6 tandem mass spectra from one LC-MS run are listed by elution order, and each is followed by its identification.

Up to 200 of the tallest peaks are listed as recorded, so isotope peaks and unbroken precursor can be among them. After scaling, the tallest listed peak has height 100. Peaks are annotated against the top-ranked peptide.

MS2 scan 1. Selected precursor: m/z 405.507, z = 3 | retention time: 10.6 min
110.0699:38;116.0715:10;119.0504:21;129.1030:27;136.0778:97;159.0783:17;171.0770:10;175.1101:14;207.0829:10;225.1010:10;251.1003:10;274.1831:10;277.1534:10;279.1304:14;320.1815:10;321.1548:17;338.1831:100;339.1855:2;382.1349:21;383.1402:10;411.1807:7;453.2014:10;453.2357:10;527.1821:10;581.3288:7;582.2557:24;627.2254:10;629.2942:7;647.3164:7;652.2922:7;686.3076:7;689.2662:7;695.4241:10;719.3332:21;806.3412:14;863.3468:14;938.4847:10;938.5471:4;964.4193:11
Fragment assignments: y2 338.1831; y3 453.2014; y4 582.2557; y6 806.3412; y8 964.4193; b2 251.1003; y2-NH3 321.1548; TG internal 159.0783; HED internal 382.1349; immonium H 110.0699; immonium Y 136.0778; y2 13C 339.1855; HED internal 13C 383.1402
ID: YSTGSHEDYR
How sure: almost certain, 99%
Not ruled out: nothing close
Mods: none; Matched intensity: 56%; Cleavages seen: 5 of 9; Organism: Oryctolagus cuniculus

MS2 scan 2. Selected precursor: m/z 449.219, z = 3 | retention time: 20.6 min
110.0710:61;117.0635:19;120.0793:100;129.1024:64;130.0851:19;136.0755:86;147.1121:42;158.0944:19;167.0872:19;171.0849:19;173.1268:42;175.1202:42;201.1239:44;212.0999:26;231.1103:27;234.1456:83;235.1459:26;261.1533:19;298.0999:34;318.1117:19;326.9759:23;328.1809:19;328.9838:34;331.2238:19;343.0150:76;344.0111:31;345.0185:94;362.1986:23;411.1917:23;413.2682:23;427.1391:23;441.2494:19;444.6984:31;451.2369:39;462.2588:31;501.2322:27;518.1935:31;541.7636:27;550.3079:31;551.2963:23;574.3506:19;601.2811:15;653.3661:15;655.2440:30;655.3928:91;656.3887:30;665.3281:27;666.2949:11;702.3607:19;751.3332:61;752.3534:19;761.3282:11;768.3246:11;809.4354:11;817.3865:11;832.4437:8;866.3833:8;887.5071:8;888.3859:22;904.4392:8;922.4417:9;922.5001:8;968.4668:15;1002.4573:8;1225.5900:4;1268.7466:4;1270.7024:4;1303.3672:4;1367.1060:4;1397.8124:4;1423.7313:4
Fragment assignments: y1 147.1121; y2 234.1456; y4 462.2588; y6 751.3332; y7 888.3859; y7(2+) 444.6984; y8(2+) 501.2322; y1-H2O 129.1024; y1-NH3 130.0851; b8-H2O 866.3833; immonium H 110.0710
ID: GSSLIHC(cam)ELDSK
How sure: almost certain, 99%
Not ruled out: nothing close
Mods: carbamidomethylation on C7; Matched intensity: 23%; Cleavages seen: 6 of 11; Organism: Oryctolagus cuniculus

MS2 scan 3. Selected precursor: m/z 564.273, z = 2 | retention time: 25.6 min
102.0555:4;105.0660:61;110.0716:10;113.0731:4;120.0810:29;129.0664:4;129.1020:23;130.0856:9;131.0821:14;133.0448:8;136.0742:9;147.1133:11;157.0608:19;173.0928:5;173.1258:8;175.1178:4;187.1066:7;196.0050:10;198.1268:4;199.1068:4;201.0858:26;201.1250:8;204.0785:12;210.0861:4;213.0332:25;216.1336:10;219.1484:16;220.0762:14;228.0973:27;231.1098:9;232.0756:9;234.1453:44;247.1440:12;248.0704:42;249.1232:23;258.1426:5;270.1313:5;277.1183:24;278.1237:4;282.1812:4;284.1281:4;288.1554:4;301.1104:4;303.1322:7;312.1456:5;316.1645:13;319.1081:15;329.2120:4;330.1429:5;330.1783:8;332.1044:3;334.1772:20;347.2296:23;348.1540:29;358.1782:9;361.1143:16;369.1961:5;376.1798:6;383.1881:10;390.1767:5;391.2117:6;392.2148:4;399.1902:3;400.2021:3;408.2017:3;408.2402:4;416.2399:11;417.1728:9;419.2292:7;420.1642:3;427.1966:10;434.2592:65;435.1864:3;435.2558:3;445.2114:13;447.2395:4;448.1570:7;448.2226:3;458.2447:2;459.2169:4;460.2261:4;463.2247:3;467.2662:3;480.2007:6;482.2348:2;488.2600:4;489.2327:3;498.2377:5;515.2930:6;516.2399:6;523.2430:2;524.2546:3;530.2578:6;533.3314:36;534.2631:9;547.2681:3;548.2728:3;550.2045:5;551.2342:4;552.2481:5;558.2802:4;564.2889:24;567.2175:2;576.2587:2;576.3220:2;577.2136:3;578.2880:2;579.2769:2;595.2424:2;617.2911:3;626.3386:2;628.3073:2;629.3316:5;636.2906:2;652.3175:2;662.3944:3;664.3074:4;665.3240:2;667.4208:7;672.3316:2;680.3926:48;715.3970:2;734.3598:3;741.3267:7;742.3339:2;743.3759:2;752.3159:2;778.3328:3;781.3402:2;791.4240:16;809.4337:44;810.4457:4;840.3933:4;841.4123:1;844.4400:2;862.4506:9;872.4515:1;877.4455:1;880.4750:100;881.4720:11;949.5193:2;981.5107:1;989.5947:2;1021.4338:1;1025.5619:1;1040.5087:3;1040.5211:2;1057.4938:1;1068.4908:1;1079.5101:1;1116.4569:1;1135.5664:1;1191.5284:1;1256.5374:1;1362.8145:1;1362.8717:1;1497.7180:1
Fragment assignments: y1 147.1133; y2 234.1453; y3 347.2296; y4 434.2592; y5 533.3314; y6 680.3926; y7 809.4337; y8 880.4750; y9 1040.5087; b2 248.0704; b3 319.1081; b4 448.1570; y1-H2O 129.1020; y1-NH3 130.0856; y2-H2O 216.1336; y6-H2O 662.3944; y7-H2O 791.4240; b5-H2O 577.2136; a2 220.0762; AE-CO internal 173.0928; VS internal 187.1066; AE internal 201.0858; SL internal 201.1250; C(cam)A-CO internal 204.0785; FV-CO internal 219.1484; C(cam)A internal 232.0756; FV internal 247.1440; EF-CO internal 249.1232; EF internal 277.1183; SLS internal 288.1554; FVS-H2O internal 316.1645; AEF-H2O internal 330.1429; FVS internal 334.1772; AEF internal 348.1540; immonium E 102.0555; immonium F 120.0810; immonium C(cam) 133.0448; EF internal 13C 278.1237; y8 13C 881.4720
ID: SC(cam)AEFVSLSK
How sure: almost certain, 99%
Not ruled out: nothing close
Mods: carbamidomethylation on C2; Matched intensity: 56%; Cleavages seen: 9 of 9; Organism: Oryctolagus cuniculus

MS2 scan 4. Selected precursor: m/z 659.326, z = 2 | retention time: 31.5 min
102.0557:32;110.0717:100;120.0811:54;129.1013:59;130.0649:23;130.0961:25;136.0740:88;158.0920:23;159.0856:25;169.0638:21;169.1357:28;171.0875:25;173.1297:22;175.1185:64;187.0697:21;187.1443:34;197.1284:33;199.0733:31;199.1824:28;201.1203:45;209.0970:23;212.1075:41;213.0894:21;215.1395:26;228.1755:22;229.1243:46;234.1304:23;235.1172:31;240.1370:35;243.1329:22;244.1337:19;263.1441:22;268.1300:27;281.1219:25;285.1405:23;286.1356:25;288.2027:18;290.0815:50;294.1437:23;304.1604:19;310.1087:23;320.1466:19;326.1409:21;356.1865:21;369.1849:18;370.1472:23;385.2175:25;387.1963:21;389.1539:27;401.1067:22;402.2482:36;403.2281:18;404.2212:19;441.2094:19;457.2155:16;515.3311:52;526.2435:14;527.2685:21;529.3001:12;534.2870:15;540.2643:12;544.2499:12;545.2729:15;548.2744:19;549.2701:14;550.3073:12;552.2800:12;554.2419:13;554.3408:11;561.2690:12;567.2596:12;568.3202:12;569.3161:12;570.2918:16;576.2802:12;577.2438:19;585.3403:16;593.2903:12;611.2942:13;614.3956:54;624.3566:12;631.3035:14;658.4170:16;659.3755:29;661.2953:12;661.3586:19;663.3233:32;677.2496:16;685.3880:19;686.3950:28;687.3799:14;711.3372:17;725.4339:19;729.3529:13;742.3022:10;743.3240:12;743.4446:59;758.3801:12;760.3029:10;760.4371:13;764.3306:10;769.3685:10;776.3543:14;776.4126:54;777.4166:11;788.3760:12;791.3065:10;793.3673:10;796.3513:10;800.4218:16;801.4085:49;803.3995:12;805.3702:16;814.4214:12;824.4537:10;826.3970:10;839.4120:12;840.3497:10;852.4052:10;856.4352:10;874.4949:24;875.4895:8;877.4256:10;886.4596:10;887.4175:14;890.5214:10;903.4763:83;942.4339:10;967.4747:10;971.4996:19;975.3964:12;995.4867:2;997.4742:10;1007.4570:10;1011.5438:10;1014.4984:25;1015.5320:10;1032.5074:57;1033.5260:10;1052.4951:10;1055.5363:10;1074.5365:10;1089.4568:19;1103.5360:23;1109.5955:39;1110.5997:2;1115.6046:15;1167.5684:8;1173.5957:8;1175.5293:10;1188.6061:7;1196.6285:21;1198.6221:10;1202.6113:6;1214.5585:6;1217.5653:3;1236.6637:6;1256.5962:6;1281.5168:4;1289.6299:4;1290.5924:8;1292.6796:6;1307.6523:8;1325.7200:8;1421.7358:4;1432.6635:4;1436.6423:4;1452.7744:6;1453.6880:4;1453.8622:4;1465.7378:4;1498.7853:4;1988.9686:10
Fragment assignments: y1 175.1185; y2 288.2027; y3 402.2482; y4 515.3311; y5 614.3956; y6 743.4446; y7 903.4763; y8 1032.5074; y10 1188.6061; b2 187.0697; b3 286.1356; y1-NH3 158.0920; y3-NH3 385.2175; y6-H2O 725.4339; y7-NH3 886.4596; y8-H2O 1014.4984; b2-H2O 169.0638; b3-H2O 268.1300; a1 102.0557
ID: EGVEC(cam)EVINLR
How sure: almost certain, 99%
Not ruled out: nothing close
Mods: carbamidomethylation on C5; Matched intensity: 19%; Cleavages seen: 10 of 10; Organism: Oryctolagus cuniculus

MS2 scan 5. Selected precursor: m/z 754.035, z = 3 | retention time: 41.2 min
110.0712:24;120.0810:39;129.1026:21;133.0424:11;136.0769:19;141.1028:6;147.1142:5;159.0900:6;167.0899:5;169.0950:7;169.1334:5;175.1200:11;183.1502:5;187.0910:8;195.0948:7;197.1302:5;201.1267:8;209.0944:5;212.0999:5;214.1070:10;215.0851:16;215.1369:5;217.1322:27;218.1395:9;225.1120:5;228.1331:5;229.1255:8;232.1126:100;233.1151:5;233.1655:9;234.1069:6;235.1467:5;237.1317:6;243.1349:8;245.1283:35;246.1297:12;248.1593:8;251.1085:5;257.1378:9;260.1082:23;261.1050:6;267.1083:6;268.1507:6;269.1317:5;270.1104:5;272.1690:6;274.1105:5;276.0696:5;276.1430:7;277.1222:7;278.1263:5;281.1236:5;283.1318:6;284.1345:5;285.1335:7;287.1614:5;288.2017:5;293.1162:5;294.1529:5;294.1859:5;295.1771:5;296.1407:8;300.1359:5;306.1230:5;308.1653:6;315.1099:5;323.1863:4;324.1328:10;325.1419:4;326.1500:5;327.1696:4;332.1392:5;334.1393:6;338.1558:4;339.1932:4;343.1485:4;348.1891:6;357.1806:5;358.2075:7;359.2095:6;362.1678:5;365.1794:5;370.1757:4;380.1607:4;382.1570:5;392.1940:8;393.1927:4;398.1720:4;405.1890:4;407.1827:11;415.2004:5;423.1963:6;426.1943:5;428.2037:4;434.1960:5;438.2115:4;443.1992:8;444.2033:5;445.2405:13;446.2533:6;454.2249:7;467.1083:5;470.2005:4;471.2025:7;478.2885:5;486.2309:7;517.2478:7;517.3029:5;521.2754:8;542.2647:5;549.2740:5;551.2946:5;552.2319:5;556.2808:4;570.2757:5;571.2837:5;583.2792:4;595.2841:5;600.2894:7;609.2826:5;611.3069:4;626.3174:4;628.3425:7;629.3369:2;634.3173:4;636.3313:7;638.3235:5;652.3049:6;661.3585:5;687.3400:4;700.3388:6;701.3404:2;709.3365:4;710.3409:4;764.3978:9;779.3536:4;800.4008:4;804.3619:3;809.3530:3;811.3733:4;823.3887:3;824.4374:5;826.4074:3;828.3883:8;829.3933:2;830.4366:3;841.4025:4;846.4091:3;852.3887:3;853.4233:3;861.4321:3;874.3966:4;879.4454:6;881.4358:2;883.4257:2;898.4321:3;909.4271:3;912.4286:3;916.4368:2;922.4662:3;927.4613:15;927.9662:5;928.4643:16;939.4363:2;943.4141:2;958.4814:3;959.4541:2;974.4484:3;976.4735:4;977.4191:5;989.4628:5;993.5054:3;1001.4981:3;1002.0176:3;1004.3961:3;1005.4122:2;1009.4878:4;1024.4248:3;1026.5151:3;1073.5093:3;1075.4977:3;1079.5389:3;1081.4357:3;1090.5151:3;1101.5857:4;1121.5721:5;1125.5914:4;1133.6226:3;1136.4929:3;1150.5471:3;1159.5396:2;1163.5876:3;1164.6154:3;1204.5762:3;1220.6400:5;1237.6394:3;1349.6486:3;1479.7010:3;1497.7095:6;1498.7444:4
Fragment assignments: y1 147.1142; y2 248.1593; y4 521.2754; y6 764.3978; y7 927.4613; y8 1026.5151; y9 1163.5876; y11 1349.6486; b2 260.1082; b3 407.1827; y1-H2O 129.1026; y8-NH3 1009.4878; y12-NH3 1479.7010; a1 133.0424; a2 232.1126; EGH internal 324.1328; FEG internal 334.1393; FPF internal 392.1940; EGHV internal 423.1963; FEGH internal 471.2025; KDC(cam)I internal 517.2478; immonium H 110.0712; immonium F 120.0810; immonium Y 136.0769; a2 13C 233.1151; y7 13C 928.4643
ID: C(cam)VFPFIFEGHVYKDC(cam)ITK
How sure: highly likely, 90%
Not ruled out: nothing close
Mods: carbamidomethylation on C1 and carbamidomethylation on C15; Matched intensity: 29%; Cleavages seen: 10 of 17; Organism: Oryctolagus cuniculus

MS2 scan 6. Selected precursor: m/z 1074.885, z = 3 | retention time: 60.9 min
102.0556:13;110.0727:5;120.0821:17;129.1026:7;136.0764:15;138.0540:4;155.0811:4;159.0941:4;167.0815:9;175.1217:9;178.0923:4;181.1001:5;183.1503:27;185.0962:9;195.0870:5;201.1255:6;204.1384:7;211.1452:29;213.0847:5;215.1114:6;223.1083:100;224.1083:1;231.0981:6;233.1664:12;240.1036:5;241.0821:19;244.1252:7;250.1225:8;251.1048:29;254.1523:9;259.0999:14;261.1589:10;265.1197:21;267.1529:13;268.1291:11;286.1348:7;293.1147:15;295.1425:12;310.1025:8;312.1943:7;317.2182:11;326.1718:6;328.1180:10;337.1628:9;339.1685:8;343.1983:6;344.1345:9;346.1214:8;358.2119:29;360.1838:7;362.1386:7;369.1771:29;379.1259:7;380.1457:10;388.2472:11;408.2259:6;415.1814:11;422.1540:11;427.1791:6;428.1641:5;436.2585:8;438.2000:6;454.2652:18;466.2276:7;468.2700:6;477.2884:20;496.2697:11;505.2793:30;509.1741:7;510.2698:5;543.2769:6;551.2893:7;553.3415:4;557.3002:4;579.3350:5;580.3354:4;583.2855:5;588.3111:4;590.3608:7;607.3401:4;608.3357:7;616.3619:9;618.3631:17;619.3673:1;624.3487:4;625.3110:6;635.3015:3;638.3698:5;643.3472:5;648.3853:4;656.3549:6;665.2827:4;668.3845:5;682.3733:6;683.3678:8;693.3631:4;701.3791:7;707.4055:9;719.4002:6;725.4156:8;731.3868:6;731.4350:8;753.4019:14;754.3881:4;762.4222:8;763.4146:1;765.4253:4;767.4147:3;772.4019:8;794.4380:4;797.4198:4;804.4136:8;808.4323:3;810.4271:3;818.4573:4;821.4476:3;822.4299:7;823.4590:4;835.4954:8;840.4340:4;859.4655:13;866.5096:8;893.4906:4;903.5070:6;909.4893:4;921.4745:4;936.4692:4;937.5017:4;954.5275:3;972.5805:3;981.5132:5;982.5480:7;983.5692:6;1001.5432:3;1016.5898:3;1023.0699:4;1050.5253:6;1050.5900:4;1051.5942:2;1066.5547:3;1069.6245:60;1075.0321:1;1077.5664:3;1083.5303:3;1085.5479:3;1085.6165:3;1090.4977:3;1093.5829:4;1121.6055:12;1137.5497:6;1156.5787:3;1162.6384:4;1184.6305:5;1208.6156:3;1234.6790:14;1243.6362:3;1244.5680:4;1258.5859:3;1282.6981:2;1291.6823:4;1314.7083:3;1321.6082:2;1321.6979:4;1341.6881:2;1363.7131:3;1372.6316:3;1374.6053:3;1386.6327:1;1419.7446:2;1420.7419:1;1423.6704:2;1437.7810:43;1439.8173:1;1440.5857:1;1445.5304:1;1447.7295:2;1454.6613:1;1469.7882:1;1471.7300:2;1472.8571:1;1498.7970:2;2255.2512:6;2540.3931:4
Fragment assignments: y3 317.2182; y4 388.2472; y6 616.3619; y7 731.3868; y9 972.5805; y10 1069.6245; y11 1184.6305; y14 1437.7810; y14(2+) 719.4002; y19(2+) 1023.0699; y21 2255.2512; y24 2540.3931; b2 251.1048; b3 380.1457; y1-H2O 129.1026; y15-NH3(2+) 754.3881; b3-H2O 362.1386; b13-H2O 1454.6613; a2 223.1083; DPL internal 326.1718; KDV internal 343.1983; EES internal 346.1214; PIF internal 358.2119; PGVD internal 369.1771; IFF internal 408.2259; DVEA internal 415.1814; YEE internal 422.1540; DPLK internal 454.2652; PGVDP internal 466.2276; PIFF internal 505.2793; PIFFI internal 618.3631; PLKDVE internal 682.3733; immonium E 102.0556; immonium F 120.0821; immonium Y 136.0764; PIFFI internal 13C 619.3673
ID: SYEESSPSTPIFFILSPGVDPLKDVEALGK
How sure: highly likely, 90%
Not ruled out: nothing close
Mods: none; Matched intensity: 39%; Cleavages seen: 13 of 29; Organism: Oryctolagus cuniculus

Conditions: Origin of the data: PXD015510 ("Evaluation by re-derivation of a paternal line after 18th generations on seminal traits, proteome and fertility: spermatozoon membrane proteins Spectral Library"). Taxonomy: Oryctolagus cuniculus cuniculus. Experimental condition: strain: paternal line R; material: spermatozoa. Digest: trypsin. Acquisition was done on TripleTOF 5600.